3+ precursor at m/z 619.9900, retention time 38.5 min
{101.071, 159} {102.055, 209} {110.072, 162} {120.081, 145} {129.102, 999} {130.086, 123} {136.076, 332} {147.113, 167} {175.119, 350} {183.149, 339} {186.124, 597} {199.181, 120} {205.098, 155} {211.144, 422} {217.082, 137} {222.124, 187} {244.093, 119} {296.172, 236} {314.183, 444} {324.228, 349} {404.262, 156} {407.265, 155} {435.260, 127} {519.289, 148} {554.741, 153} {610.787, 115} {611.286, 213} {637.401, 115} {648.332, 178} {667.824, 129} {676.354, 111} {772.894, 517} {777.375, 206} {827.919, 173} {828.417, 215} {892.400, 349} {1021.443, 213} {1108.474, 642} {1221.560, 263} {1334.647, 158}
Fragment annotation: 101.071 [Imm-Q]; 102.055 [Imm-E]; 175.119 [y1]; 183.149 [int PL-CO]; 186.124 [b2]; 211.144 [int PL]; 217.082 [int SE]; 296.172 [b3-H2O]; 314.183 [b3]; 324.228 [int PLL]; 404.262 [y3]; 519.289 [y4]; 554.741 [y9++]; 611.286 [y10++]; 637.401 [b6]; 648.332 [y5]; 667.824 [y11++]; 772.894 [y13++]; 777.375 [y6]; 827.919 [y14-H2O++]; 828.417 [y14-NH3++]; 892.400 [y7]; 1021.443 [y8]; 1108.474 [y9]; 1221.560 [y10]; 1334.647 [y11]
Assignment: GKQPLLLSEDEEDTKR, confident, 99%
Modifications: none
Error: +0.1 ppm
Explained intensity: 70%
Backbone bonds with an ion: 12 of 15
Order not fixed by the main ion series: G1-K2, P4-L5, T14-K15

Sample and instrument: The sample analysed here came from Homo sapiens. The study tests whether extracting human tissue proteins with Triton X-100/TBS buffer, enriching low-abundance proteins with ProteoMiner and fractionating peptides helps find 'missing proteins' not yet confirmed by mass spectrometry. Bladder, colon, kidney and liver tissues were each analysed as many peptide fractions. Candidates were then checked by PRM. Sample details: material: bladder tissue; method: LC-MS/MS, Q Exactive HF. The fragments were produced by HCD.